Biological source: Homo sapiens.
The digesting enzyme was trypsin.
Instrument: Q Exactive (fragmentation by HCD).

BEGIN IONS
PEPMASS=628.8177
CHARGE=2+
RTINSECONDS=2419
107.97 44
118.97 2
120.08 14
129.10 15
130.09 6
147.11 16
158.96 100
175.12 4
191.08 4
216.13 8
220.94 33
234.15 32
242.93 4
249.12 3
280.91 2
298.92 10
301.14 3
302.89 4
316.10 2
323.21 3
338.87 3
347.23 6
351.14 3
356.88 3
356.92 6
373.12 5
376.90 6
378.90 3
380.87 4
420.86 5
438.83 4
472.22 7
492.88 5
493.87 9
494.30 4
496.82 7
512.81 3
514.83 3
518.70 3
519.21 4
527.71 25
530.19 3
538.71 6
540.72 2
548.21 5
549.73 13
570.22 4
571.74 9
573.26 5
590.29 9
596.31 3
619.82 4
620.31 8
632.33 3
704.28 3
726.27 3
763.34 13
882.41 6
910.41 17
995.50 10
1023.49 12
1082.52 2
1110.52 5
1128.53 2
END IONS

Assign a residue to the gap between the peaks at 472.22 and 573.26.
A gap of 101.04 fits threonine (T), residue mass 101.05.

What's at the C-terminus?
That is lysine (K).

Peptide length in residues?
A total of 10 residues.

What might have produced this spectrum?
1) RDAETW(kyn)FLSK 90%

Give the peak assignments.
147.11 y_1+ | 234.15 y_2+ | 347.23 y_3+ | 494.30 y_4+ | 472.22 b_4+ | 573.26 b_5+ | 763.34 b_6+ | 910.41 b_7+ | 1023.49 b_8+ | 1110.52 b_9+ | 129.10 y_1-H2O+ | 130.09 y_1-NH3+ | 216.13 y_2-H2O+ | 1082.52 y_9-H2O+ | 882.41 a_7+ | 995.50 a_8+ | 619.82 parent-H2O++ | 620.31 parent-NH3++ | 120.08 Imm-F

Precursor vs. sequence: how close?
Theoretical m/z 628.8171; mass error +0.9 ppm.

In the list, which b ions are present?
b4, b5, b6, b7, b8 and b9.